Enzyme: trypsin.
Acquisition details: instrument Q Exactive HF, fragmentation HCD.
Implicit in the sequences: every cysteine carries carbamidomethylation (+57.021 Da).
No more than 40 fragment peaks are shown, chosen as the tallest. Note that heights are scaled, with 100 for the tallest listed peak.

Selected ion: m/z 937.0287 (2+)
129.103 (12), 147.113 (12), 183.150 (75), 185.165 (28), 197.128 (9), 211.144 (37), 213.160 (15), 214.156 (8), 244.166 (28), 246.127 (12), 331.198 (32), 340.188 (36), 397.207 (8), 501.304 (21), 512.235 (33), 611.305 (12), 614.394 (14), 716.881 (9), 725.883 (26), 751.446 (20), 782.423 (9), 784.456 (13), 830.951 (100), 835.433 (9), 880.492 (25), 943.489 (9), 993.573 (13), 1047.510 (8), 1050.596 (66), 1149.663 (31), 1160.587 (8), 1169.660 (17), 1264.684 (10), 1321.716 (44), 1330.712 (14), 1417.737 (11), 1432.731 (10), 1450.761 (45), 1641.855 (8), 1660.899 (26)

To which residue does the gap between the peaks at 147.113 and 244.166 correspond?
The residue mass of proline (P) is 97.053, which matches the gap of 97.053.

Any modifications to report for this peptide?
No, none.

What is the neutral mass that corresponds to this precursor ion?
From (m/z − 1.00728) × 2 we get 1872.043 Da.

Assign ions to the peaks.
mz,ion
147.113,y1+ +K
244.166,y2+ +P
331.198,y3+ +S
501.304,y5+ +GI
614.394,y6+ +L
751.446,y7+ +H
1050.596,y10+ +GLE
1149.663,y11+ +V
1264.684,y12+ +D
1321.716,y13+ +G
1450.761,y14+ +E
725.883,y14++
782.423,y15++ +I
1660.899,y16+ +P
830.951,y16++
213.160,b2+ +IV
993.573,b10+
129.103,y1-H2O+
1432.731,y14-H2O+
716.881,y14-H2O++
185.165,a2+
183.150,internal PI-CO
197.128,internal VP
211.144,internal PI
340.188,internal PIE
397.207,internal PIEG
512.235,internal PIEGD
611.305,internal PIEGDV

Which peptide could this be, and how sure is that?
IVPIEGDVGLEHLGISPK - 0.99

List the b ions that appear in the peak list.
b2 and b10.

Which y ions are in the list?
y1, y2, y3, y5, y6, y7, y10, y11, y12, y13, y14, y15 and y16.

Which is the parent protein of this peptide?
Putative fatty acyl-CoA reductase CG8306 (CG8306, Q960W6), residues 82 to 99.

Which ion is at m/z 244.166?
It is y2+ at m/z 244.166: the last 2 residues (PK), charge 1+.